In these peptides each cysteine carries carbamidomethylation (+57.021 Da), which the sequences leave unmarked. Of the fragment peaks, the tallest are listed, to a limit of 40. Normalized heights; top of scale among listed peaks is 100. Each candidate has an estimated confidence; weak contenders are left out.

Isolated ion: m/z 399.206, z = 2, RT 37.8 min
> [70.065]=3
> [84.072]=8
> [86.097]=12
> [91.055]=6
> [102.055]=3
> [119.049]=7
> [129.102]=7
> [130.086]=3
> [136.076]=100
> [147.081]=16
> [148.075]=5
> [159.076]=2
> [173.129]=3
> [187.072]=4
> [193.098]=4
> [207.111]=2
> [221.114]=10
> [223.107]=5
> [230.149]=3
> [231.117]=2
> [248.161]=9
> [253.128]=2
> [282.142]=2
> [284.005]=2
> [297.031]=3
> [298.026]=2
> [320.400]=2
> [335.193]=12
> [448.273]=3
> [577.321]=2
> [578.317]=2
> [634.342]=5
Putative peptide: YGELSTK
Match probability: 0.99
Not ruled out: none in contention
Modifications: none
Elemental formula: C35H56N8O13
Intensity explained: 68%
Protein match: Probable tRNA sulfurtransferase (thiI, Q04L36)
Residues: 10-16
Measured neutral mass: 796.397 Da
Order not fixed by the main ion series: T6-K7
Fragment matches:
- 86.097: imm L/I
- 102.055: imm E
- 129.102: y1-H2O+
- 130.086: y1-NH3+
- 136.076: imm Y
- 159.076: GE-CO internal
- 187.072: GE internal
- 193.098: a2+
- 230.149: y2-H2O+
- 248.161: y2+
- 335.193: y3+
- 448.273: y4+
- 577.321: y5+
- 634.342: y6+

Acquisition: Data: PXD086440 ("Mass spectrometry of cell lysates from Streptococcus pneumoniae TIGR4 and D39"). The study's record names Streptococcus pneumoniae TIGR4 and Streptococcus pneumoniae D39. Proteins were digested with trypsin. The measurements were made on Q Exactive HF.